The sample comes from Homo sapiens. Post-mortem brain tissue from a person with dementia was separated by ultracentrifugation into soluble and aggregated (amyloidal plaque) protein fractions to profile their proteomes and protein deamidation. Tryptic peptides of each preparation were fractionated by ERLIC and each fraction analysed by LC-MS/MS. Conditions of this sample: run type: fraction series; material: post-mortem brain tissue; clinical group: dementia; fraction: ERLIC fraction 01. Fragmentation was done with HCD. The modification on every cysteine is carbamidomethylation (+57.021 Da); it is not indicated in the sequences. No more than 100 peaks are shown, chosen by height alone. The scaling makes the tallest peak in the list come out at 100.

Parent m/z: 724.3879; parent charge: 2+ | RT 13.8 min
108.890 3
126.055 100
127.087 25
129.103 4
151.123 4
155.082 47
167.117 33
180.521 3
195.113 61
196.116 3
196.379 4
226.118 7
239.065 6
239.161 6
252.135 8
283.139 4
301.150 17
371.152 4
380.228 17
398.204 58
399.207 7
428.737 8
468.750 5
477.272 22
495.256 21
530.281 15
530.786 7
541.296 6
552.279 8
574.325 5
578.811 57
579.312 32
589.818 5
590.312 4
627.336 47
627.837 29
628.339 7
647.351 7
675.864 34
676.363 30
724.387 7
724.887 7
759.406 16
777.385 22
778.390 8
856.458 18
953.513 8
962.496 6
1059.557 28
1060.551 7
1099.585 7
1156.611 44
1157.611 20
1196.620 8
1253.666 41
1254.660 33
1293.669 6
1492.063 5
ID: PPPPPGKPQGPPPQG
Chance of being right: 0.99
Modified residues: none
Chemical formula: C67H102N18O18
Monoisotopic mass: 1446.7619 Da
Share of listed intensity explained: 77%
Backbone bonds with an ion: 10 of 14
Observed mass: 1446.761 Da
Order not fixed by the main ion series: G6-K7, P8-Q9, P13-G15
Fragment annotation:
- 301.150: y3+
- 398.204: y4+
- 495.256: y5+
- 552.279: y6+
- 777.385: y8+
- 962.496: y10+
- 1059.557: y11+
- 530.281: y11++
- 1156.611: y12+
- 578.811: y12++
- 1253.666: y13+
- 627.336: y13++
- 675.864: y14++
- 195.113: b2+
- 953.513: b10+
- 574.325: b12++
- 283.139: y3-H2O+
- 468.750: b10-NH3++
- 167.117: a2+
- 724.387: prec++
- 127.087: PG-CO internal
- 155.082: PG internal
- 226.118: PQ internal
- 252.135: PPG internal
- 380.228: PPGK internal
- 196.116: b2+ isotope
- 399.207: y4+ isotope
- 530.786: y11++ isotope
- 579.312: y12++ isotope
- 627.837: y13++ isotope
- 628.339: y13++ 2nd isotope
- 676.363: y14++ isotope
- 724.887: prec++ isotope
- 778.390: y8+ isotope
- 1060.551: y11+ isotope
- 1157.611: y12+ isotope
- 1254.660: y13+ isotope